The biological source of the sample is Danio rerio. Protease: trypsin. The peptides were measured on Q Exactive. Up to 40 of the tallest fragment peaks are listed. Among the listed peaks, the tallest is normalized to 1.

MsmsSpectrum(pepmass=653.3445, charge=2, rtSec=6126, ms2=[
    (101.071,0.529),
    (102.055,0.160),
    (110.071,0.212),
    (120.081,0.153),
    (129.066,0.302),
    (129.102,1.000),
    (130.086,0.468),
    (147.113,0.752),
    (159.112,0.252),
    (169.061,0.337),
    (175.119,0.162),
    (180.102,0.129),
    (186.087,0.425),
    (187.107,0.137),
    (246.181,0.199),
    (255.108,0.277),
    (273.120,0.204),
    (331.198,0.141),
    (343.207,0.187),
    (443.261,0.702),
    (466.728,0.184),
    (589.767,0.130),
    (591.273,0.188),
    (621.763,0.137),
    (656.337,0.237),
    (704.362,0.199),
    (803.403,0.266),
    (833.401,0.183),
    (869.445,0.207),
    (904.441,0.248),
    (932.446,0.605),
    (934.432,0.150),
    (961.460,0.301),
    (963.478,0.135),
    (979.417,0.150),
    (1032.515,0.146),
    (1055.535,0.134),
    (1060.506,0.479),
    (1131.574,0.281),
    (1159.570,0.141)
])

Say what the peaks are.
* 101.071 = Q immonium
* 102.055 = E immonium
* 120.081 = F immonium
* 129.102 = y1-H2O
* 130.086 = y1-NH3
* 147.113 = y1
* 159.112 = a2
* 187.107 = b2
* 246.181 = y2
* 343.207 = b3
* 466.728 = b8^2+
* 656.337 = b6
* 803.403 = b7
* 932.446 = b8
* 963.478 = y8
* 1032.515 = a9
* 1060.506 = b9
* 1131.574 = a10
* 1159.570 = b10

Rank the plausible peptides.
{"SVRPSEFEQVK": "99%"}

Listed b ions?
b2, b3, b6, b7, b8, b9 and b10.

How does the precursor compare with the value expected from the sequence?
Calculation gives m/z 653.3435, hence an error of +1.5 ppm.

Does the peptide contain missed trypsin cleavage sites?
No missed sites.

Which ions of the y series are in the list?
y1, y2 and y8.